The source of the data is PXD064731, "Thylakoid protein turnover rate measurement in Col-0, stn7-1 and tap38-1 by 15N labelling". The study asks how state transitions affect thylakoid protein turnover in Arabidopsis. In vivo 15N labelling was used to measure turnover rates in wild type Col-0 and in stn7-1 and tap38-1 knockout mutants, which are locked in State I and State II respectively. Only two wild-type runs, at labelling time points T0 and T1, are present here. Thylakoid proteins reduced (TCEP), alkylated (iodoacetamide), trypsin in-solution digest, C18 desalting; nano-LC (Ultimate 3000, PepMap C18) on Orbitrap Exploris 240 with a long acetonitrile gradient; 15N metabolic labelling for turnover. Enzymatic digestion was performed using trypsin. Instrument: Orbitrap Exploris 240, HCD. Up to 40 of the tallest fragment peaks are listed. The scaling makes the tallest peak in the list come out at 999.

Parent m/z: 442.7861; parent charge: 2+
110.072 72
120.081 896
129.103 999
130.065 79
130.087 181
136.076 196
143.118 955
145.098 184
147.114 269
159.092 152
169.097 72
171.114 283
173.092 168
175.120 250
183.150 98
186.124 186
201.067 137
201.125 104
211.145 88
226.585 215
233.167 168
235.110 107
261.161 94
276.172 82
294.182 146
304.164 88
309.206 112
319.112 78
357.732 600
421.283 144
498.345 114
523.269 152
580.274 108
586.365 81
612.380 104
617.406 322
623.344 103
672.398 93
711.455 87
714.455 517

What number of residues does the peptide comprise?
Its length is 8 residues.

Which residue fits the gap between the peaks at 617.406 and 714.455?
gap=97.049; residue=proline (P); residue mass=97.053

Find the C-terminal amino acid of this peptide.
Lysine [K].

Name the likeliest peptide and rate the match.
AVPPLLFK, probability 95%

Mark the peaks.
129.103  y1-18
143.118  a2
120.081  imm F
357.732  y6^2
714.455  y6
617.406  y5
171.114  b2
147.114  y1
130.087  y1-17
233.167  internal LF-28
294.182  y2
421.283  internal PPLL
309.206  y5^2
183.150  internal PL-28
261.161  internal LF
211.145  internal PL
276.172  y2-18

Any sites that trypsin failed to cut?
None were missed.

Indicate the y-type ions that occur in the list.
y1, y2, y5 and y6.